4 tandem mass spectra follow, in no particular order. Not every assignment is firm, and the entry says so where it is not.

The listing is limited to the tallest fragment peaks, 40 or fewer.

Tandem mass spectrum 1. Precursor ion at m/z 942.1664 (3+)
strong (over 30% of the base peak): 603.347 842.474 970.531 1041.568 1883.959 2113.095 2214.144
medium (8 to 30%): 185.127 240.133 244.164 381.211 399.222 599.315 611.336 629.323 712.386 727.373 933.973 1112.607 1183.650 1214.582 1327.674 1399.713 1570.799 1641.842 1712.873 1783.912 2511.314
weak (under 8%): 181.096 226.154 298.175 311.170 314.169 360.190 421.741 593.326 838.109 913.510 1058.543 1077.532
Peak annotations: no assignments
Top candidate: unidentified

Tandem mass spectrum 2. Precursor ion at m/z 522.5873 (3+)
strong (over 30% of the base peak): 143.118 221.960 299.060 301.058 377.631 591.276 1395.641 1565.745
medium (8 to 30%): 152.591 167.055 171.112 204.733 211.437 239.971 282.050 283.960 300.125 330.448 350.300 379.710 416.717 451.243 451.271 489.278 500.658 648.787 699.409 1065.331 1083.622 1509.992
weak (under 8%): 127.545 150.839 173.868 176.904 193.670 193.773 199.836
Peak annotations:
* 489.278 = y4
* 699.409 = y6
* 591.276 = y10(2+)
* 648.787 = y11(2+)
* 1395.641 = y12
* 171.112 = b2
* 143.118 = a2
* 1565.745 = p
Top candidate: GIVDSEDLPLNISR, carrying a calcium ion in place of two protons (+37.947 Da) at an undetermined site
How sure: possible

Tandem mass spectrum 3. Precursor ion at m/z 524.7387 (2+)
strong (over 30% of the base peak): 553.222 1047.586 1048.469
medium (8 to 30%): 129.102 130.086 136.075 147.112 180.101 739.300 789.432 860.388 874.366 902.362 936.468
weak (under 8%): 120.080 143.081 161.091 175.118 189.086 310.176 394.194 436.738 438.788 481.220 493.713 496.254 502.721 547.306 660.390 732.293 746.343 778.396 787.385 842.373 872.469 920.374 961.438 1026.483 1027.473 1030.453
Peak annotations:
* 147.112 = y1
* 310.176 = y2
* 496.254 = y3
* 746.343 = y5
* 860.388 = y6
* 961.438 = y7
* 481.220 = y7(2+)
* 189.086 = b2
* 553.222 = b5
* 739.300 = b6
* 902.362 = b7
* 129.102 = y1-18
* 130.086 = y1-17
* 842.373 = y6-18
* 161.091 = a2
* 874.366 = a7
* 1048.469 = p
* 136.075 = imm. Y
Top candidate: STNLDWYK, carrying a sodium ion in place of a proton (+21.982 Da) at an undetermined site
How sure: probable

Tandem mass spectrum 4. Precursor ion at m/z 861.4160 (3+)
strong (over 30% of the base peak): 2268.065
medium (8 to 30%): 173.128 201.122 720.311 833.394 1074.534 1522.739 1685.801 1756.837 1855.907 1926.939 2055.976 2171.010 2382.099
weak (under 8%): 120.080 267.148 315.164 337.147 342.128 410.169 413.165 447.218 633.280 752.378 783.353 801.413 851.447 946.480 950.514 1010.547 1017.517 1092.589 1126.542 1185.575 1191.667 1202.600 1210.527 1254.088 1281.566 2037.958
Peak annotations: no assignments
Top candidate: not identified

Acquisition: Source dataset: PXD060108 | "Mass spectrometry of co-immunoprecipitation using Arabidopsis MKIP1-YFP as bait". The sample derives from Arabidopsis thaliana. Proteolysis: trypsin. Instrument: Q Exactive. Peaks come from MaxQuant's processed lists, in which most multiply charged fragments are given as 1+.